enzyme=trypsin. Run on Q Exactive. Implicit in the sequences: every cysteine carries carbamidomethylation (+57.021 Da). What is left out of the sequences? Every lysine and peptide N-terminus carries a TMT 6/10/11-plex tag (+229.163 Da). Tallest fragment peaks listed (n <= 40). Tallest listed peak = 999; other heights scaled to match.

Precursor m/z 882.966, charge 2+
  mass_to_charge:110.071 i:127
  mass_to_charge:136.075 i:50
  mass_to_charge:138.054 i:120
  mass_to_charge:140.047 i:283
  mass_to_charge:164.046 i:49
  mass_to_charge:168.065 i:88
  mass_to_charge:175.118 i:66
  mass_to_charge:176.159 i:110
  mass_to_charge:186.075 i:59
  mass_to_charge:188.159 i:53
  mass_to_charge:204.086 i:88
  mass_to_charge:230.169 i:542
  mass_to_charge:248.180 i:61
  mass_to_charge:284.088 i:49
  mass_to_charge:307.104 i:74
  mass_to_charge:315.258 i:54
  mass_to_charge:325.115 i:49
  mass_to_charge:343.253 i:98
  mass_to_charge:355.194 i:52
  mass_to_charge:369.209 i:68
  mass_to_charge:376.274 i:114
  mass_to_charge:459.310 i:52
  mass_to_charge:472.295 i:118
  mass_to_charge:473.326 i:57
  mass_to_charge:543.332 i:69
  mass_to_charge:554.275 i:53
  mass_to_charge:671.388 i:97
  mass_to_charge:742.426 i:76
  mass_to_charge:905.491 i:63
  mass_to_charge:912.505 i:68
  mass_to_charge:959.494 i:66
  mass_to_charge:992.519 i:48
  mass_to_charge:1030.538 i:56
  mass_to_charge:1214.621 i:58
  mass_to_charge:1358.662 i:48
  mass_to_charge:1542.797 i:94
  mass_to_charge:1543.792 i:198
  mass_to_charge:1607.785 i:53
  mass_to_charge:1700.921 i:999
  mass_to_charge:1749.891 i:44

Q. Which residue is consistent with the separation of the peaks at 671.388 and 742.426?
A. Measured gap 71.038 versus residue mass 71.037: a match to alanine (A).

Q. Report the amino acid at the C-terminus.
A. It is lysine (K).

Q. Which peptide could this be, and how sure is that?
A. LEAQAYSSYM[Oxidation]K
Probability correct: 0.99

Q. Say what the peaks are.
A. [(136.075, "imm Y"), (230.169, "cleaved tag"), (315.258, "a1"), (343.253, "b1"), (376.274, "y1"), (459.310, "y2-CH4SO"), (472.295, "b2"), (543.332, "b3"), (671.388, "b4"), (742.426, "b5"), (905.491, "b6"), (959.494, "y6-CH4SO"), (992.519, "b7"), (1030.538, "y7-CH4SO")]